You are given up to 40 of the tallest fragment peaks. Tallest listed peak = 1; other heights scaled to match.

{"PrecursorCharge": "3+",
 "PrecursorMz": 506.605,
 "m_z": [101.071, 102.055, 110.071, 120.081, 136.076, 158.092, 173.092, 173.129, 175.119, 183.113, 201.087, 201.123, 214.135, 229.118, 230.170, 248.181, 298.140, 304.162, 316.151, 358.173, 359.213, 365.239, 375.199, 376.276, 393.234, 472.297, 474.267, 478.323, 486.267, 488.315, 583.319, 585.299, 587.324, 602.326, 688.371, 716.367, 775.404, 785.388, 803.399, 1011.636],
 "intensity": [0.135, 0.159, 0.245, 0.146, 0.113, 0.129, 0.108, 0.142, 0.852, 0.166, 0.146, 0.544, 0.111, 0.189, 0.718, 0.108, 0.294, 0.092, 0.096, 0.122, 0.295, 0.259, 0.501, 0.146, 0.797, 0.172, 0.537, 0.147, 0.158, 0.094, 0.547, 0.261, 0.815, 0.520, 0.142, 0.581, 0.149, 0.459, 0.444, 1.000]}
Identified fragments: 101.071: imm(Q) | 102.055: imm(E) | 158.092: y1-NH3 | 173.092: int AE-CO | 173.129: int SL-CO | 175.119: y1 | 183.113: int SL-H2O | 201.087: int AE | 201.123: int SL | 229.118: int LD | 230.170: cleaved tag | 304.162: y2 | 358.173: y3-NH3 | 359.213: b1 | 375.199: y3 | 472.297: b2 | 474.267: y4 | 585.299: y5-NH3 | 587.324: b3 | 602.326: y5 | 688.371: a4 | 716.367: b4 | 775.404: a5 | 785.388: b5-H2O | 803.399: b5
Candidates, best first:
- [+229.1629]-ELDESLQVAER (almost certain, 99%)
Molecular formula: C61[13C]4H109N16[15N]O24
Calculated mass: 1516.7936 Da
Share of listed intensity explained: 66%
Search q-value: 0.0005
Protein match: Clusterin (CLU, P10909)
Residues: 326-336
Taxon: Homo sapiens
Residues whose order the peaks leave open: none

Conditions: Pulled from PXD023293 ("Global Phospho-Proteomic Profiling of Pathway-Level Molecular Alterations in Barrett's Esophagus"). The sample comes from Homo sapiens. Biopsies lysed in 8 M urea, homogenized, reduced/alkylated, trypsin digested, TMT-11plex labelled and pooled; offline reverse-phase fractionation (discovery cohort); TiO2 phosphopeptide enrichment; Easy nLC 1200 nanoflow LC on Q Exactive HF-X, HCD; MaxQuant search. Experimental condition: material: esophageal biopsy; multiplexed: Barrett's esophagus, paired adjacent normal and non-Barrett's control biopsies. Protein digestion was performed with trypsin. Acquisition instrument: Q Exactive HF-X. Fragment peaks have been charge-reduced to 1+ wherever their charge could be determined.